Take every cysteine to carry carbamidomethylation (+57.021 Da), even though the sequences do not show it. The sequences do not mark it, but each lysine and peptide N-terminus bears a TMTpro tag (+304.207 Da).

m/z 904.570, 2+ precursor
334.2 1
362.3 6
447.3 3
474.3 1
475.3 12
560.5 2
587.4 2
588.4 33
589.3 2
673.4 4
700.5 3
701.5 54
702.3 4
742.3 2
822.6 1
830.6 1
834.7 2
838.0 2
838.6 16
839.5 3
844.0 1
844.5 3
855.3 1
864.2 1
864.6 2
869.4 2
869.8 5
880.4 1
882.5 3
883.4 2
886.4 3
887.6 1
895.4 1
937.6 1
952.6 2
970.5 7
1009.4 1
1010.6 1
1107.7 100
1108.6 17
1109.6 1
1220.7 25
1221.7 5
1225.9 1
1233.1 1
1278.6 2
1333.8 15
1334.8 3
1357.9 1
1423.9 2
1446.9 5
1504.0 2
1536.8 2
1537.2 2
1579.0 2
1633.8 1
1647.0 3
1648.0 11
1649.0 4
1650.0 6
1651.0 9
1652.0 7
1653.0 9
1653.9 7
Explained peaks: {"362.3": "b1", "447.3": "a2", "475.3": "b2", "588.4": "b3", "589.3": "b3 iso1", "673.4": "a4", "701.5": "b4", "702.3": "b4 iso1", "838.6": "y8", "839.5": "y8 iso1", "952.6": "b7-H2O", "970.5": "b7", "1107.7": "y11", "1108.6": "y11 iso1", "1220.7": "y12", "1221.7": "y12 iso1", "1333.8": "y13", "1334.8": "y13 iso1", "1423.9": "b12", "1446.9": "y14", "1536.8": "b13"}
Interpretation: GLLLPTAPGTVVLPR
Confidence in the match: 99%
Runners-up: none close
Calculated mass: 1807.1256 Da | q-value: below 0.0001 | Residues whose order the peaks leave open: P5-A7, P8-V12, P14-R15

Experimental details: Species sampled: Streptomyces formicae. Sample conditions: material: whole-cell biomass; medium: SFM agar; time: 5 days growth. Digest: trypsin. Spectra were acquired by CID fragmentation; the instrument was Orbitrap Eclipse. Fragment tolerance: 0.5 m/z.